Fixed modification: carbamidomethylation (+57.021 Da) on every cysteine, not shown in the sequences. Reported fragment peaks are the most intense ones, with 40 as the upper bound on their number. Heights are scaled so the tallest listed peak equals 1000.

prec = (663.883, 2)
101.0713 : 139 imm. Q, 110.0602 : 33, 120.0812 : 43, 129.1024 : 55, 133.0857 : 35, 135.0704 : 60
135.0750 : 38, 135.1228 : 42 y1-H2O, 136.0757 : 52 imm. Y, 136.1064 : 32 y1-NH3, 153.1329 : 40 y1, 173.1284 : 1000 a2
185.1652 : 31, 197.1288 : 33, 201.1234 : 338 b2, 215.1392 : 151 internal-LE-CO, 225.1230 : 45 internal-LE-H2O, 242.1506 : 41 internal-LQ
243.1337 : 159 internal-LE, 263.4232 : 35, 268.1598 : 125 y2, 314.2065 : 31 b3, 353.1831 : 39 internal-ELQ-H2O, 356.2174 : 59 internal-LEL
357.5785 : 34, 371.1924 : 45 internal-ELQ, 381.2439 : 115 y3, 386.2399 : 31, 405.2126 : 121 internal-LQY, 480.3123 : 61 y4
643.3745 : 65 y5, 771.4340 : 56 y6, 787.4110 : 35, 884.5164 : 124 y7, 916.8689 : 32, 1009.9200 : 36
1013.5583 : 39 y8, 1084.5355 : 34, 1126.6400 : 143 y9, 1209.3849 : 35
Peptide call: TVLELQYVLDK(+6)
Estimated probability: 99%
Mods: a heavy SILAC label on K11
Chemical formula: C55[13C]6H101N13O19
Matched intensity: 84%
Protein: Caprin-1 (Caprin1, Q60865)
Location: 146-156
Measured neutral mass: 1325.751 Da
Order taken from the database: T1-V2

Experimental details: Taxon: Mus musculus. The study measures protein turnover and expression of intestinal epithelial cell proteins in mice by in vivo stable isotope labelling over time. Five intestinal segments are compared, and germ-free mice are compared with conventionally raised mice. The sample: treatment: germ-free. Digestion of the proteins employed trypsin. Fragment ions were generated by HCD.